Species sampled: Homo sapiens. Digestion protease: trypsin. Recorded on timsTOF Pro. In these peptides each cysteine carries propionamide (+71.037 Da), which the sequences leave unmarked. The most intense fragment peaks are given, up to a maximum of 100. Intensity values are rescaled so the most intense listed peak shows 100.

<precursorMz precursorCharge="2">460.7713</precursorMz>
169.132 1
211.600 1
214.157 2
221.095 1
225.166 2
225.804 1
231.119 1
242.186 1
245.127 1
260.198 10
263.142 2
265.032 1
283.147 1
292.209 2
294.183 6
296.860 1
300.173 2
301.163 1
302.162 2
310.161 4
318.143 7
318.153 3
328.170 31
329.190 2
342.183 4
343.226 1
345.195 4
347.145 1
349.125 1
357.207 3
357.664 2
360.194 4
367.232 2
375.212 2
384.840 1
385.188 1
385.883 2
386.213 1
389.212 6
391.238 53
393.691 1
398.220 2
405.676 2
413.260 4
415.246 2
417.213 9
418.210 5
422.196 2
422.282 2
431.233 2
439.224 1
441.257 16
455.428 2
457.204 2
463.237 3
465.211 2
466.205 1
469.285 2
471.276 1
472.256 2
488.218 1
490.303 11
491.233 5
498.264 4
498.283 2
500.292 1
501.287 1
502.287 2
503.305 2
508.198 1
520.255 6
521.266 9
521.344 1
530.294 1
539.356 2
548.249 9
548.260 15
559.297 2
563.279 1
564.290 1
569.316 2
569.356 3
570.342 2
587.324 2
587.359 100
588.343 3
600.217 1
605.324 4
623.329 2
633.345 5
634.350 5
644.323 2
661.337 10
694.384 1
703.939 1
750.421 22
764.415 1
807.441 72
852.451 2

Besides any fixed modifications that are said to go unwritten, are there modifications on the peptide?
Nope.

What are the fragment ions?
y2 260.198, y3 391.238, y4 490.303, y5 587.359, y5++ 294.183, y6 750.421, y7 807.441, b4 431.233, b5 530.294, b6 661.337, y2-H2O 242.186, a6 633.345, internal GYP 318.143, internal PVM 328.170, internal YPV 360.194, internal GYPV 417.213, internal YPVM 491.233

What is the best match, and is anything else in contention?
IGYPVMIK
Match confidence: confident
Other candidates: none in contention

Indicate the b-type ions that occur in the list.
b4, b5 and b6.

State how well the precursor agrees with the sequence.
Since the calculated m/z is 460.7673, the error works out to +8.6 ppm.

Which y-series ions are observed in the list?
y2, y3, y4, y5, y6 and y7.